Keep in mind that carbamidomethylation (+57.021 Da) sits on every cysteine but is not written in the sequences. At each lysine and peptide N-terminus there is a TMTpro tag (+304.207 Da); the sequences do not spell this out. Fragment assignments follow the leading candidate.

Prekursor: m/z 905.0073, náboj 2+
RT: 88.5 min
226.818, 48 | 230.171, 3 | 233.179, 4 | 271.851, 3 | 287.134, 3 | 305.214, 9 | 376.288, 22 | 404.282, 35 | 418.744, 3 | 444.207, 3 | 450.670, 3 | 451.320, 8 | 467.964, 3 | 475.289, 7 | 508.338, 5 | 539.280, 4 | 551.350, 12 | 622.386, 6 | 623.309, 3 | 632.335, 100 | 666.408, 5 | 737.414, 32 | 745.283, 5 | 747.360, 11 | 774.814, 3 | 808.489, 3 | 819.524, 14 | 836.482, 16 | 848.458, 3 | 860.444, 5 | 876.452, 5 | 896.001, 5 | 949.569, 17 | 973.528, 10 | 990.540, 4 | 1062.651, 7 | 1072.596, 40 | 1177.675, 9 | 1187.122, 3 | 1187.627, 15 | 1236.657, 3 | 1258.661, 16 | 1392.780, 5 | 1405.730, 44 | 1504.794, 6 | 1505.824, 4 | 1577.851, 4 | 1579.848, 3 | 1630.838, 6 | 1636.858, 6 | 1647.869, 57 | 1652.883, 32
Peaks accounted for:
- 632.34: y6
- 747.36: y7 +D
- 860.44: y8 +I
- 973.53: y9 +L
- 1072.60: y10 +V
- 1187.63: y11 +D
- 1258.66: y12 +A
- 1405.73: y13 +F
- 404.28: b1 +V
- 551.35: b2 +F
- 622.39: b3 +A
- 737.41: b4 +D
- 836.48: b5 +V
- 949.57: b6 +L
- 1062.65: b7 +I
- 1177.68: b8 +D
- 287.13: y2-NH3
- 376.29: a1
- 808.49: a5
- 896.00: prec-H2O^2
- 305.21: tag ion
Sequences that fit: {"VFADVLIDSGALER": "99%"}
Mods: only the fixed ones
Molecular formula: C75[13C]7H134N18[15N]2O25
Calculated mass: 1808.0005 Da
Mass error: -0.2 ppm
Matched intensity: 61%
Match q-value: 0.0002
Organism: Bdellovibrio bacteriovorus

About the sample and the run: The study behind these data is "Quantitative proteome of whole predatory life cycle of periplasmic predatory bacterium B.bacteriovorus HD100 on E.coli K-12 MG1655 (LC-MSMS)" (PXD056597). The biological material was derived from Bdellovibrio bacteriovorus HD100. Conditions of this sample: strain: HD100 and K-12 MG1655; material: cell pellet; genotype: wild type; medium: Ca/HEPES buffer. Proteins were digested with trypsin. The instrument used was Orbitrap Fusion Lumos.